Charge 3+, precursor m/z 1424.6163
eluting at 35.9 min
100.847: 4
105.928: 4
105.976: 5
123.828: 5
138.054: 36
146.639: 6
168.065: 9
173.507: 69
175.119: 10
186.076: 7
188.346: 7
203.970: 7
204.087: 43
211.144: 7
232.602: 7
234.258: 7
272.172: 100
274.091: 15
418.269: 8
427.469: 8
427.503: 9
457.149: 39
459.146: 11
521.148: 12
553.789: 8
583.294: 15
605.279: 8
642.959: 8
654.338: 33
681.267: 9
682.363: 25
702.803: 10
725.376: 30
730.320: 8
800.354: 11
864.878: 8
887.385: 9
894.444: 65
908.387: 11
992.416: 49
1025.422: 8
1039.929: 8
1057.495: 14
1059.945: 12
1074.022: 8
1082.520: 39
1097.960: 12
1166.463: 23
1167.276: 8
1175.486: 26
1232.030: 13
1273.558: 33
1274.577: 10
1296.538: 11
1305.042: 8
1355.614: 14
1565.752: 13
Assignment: [TMT6plex]-EGTHATC[Carbamidomethyl]ASEEGGTESSESGSSLQPLSADSTPDVNQS[Phospho]PR, 0.90
Mods: a TMT 6/10/11-plex tag on the N-terminus, carbamidomethylation on C7 and phosphorylation on S37
Molecular formula: C164[13C]4H269N49[15N]O76PS
Theoretical neutral mass: 4270.8284 Da
Mass error: -0.3 ppm
Share of listed intensity explained: 58%
Protein: MAP kinase-activating death domain protein (MADD, Q8WXG6)
Protein's organism: Homo sapiens
Interpreted peaks:
100.847: 4 "none"
105.928: 4 "none"
105.976: 5 "none"
123.828: 5 "none"
138.054: 36 "none"
146.639: 6 "none"
168.065: 9 "none"
173.507: 69 "none"
175.119: 10 "y1"
186.076: 7 "none"
188.346: 7 "none"
203.970: 7 "none"
204.087: 43 "none"
211.144: 7 "internal PL"
232.602: 7 "none"
234.258: 7 "none"
272.172: 100 "y2"
274.091: 15 "none"
418.269: 8 "none"
427.469: 8 "none"
427.503: 9 "none"
457.149: 39 "none"
459.146: 11 "none"
521.148: 12 "none"
553.789: 8 "none"
583.294: 15 "y5-H3PO4"
605.279: 8 "none"
642.959: 8 "none"
654.338: 33 "b4"
681.267: 9 "y5"
682.363: 25 "y6-H3PO4"
702.803: 10 "none"
725.376: 30 "b5"
730.320: 8 "b12 2+"
800.354: 11 "b14-H2O 2+"
864.878: 8 "b15-H2O 2+"
887.385: 9 "y16-H2O 2+"
894.444: 65 "y8-H3PO4"
908.387: 11 "b16-H2O 2+"
992.416: 49 "y8"
1025.422: 8 "b18 2+"
1039.929: 8 "none"
1057.495: 14 "b8"
1059.945: 12 "b19-H2O 2+"
1074.022: 8 "none"
1082.520: 39 "y10-H3PO4"
1097.960: 12 "none"
1166.463: 23 "none"
1167.276: 8 "none"
1175.486: 26 "b22-H2O 2+"
1232.030: 13 "b23-H2O 2+"
1273.558: 33 "b10"
1274.577: 10 "none"
1296.538: 11 "b24-NH3 2+"
1305.042: 8 "b24 2+"
1355.614: 14 "y13-H3PO4"
1565.752: 13 "y15-H3PO4"

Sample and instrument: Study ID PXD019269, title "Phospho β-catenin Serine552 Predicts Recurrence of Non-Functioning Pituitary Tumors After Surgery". The material is from Homo sapiens. Enzyme: trypsin. Data were collected with HCD fragmentation on LTQ Orbitrap.